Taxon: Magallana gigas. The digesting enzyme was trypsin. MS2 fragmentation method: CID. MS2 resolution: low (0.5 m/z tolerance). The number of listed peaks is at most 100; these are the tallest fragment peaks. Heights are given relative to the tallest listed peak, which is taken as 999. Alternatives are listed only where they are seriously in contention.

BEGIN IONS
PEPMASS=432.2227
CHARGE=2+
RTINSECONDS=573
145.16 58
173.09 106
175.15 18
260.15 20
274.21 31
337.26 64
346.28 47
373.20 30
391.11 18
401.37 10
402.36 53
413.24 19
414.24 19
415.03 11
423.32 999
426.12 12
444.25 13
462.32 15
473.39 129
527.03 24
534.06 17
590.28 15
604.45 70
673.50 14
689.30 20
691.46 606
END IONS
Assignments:
274.21 y(2)
402.36 y(3)
473.39 y(4)
604.45 y(5)
691.46 y(6)
346.28 y(6)^2
173.09 b(2)
260.15 b(3)
337.26 y(6)-H2O^2
373.20 b(4)-H2O
145.16 a(2)
423.32 precursor-H2O^2
Putative peptide: TASMAQVR
Reliability: secure, 99%
Chemical formula: C34H62N12O12S
Calculated mass: 862.4331 Da
Precursor error: -2.6 ppm
Share of listed intensity explained: 91%
Bonds covered: 5 of 7
Observed mass: 862.431 Da
Order not shown by the fragments: T1-A2, V7-R8